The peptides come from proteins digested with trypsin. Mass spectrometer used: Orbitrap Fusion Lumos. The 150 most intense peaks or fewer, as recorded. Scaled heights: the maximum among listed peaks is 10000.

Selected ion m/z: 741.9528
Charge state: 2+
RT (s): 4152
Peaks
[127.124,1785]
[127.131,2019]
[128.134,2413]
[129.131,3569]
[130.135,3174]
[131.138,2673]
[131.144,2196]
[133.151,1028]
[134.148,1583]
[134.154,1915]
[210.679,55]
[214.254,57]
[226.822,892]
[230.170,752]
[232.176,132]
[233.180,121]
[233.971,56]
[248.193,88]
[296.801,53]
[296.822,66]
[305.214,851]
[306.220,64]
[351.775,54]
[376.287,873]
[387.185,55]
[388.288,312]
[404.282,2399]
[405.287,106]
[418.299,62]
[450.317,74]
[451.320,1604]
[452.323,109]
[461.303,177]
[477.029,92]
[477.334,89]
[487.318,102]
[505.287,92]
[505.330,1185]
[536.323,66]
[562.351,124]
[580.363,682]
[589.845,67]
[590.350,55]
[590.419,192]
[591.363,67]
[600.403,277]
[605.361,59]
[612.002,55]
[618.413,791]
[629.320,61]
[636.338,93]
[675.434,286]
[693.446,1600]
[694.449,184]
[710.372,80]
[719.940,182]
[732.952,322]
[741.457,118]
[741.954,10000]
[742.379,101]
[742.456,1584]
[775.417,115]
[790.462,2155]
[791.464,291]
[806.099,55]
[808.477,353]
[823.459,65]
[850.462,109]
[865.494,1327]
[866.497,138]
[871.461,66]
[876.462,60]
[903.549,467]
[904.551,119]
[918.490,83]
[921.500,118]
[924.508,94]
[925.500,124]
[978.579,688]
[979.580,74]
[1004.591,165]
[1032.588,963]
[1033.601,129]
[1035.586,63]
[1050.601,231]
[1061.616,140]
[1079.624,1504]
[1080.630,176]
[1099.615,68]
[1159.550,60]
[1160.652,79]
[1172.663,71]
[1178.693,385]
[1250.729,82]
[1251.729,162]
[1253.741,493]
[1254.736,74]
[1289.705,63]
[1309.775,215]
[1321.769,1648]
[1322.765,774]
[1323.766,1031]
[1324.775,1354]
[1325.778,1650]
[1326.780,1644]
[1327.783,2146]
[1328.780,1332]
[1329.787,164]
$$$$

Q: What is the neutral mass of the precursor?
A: Neutral mass: 1481.891 Da; formula: (m/z − 1.00728) × 2.

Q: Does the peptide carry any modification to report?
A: Yes, this peptide has a TMTpro tag on the N-terminus and a TMTpro tag on K8.

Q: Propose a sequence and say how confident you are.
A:
#1 [TMTpro]-VTLGDLEK[TMTpro] (confident)

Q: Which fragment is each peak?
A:
| m/z | ion |
|---|---|
| 741.954 | parent 2+ |
| 129.131 | tag reporter |
| 130.135 | tag reporter |
| 131.138 | tag reporter |
| 128.134 | tag reporter |
| 404.282 | b1 |
| 131.144 | tag reporter |
| 790.462 | b5 |
| 127.131 | tag reporter |
| 134.154 | tag reporter |
| 127.124 | tag reporter |
| 451.320 | y1 |
| 693.446 | y3 |
| 742.456 | parent 2+ M+1 |
| 134.148 | tag reporter |
| 1079.624 | y7 |
| 865.494 | y5 |
| 505.330 | b2 |
| 133.151 | tag reporter |
| 1032.588 | b7 |
| 376.287 | a1 |
| 305.214 | whole tag |
| 618.413 | b3 |
| 978.579 | y6 |
| 580.363 | y2 |
| 903.549 | b6 |
| 808.477 | y4 |
| 732.952 | parent-H2O 2+ |
| 791.464 | b5 M+1 |
| 675.434 | b4 |
| 600.403 | b3-H2O |
| 590.419 | a3 |
| 694.449 | y3 M+1 |
| 1080.630 | y7 M+1 |
| 1004.591 | a7 |
| 1061.616 | y7-H2O |
| 866.497 | y5 M+1 |
| 562.351 | y2-H2O |
| 904.551 | b6 M+1 |
| 452.323 | y1 M+1 |
| 405.287 | b1 M+1 |
| 487.318 | b2-H2O |
| 477.334 | a2 |
| 979.580 | y6 M+1 |
| 306.220 | whole tag M+1 |
| 387.185 | internal TLGD |

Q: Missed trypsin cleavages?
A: Zero.

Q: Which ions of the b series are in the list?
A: b1, b2, b3, b4, b5, b6 and b7.

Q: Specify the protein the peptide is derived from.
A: Carbohydrate kinase, PfkB family (pfkB, Q6MPV6), residues 284 to 291.

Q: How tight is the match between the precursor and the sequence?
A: The m/z calculates to 741.9548, so the error is -2.7 ppm.